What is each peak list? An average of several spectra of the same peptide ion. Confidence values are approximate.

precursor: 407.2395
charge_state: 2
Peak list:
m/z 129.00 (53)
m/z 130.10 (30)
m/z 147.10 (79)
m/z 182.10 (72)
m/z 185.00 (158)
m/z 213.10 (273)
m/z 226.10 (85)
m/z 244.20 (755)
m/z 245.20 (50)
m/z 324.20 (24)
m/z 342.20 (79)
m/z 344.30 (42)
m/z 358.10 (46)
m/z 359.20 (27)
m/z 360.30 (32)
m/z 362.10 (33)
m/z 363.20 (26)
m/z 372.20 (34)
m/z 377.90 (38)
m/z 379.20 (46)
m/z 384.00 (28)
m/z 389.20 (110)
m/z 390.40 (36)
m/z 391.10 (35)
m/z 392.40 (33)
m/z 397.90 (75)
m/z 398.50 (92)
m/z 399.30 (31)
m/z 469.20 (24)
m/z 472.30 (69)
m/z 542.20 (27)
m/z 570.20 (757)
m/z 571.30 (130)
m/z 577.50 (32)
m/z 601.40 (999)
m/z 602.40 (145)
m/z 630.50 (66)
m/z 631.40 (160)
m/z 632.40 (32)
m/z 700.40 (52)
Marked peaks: y1 147.10, y2 244.20, y3 359.20, y4 472.30, y5 601.40, y6 700.40, b2 213.10, b5 570.20, y2-H2O 226.10, b3-H2O 324.20, precursor-H2O++ 398.50, b5 iso1 571.30, y5 iso1 602.40
Proposed sequence: IVELDPK
Estimated confidence: high
Other contenders: -
PTMs: none
Theoretical neutral mass: 812.4644 Da
Intensity explained: 71%
Bonds covered: 6 of 6
Order not shown by the fragments: none

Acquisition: Sample: Gallus gallus. The peptide ions were fragmented by CID. Fragment tolerance: 0.5 m/z.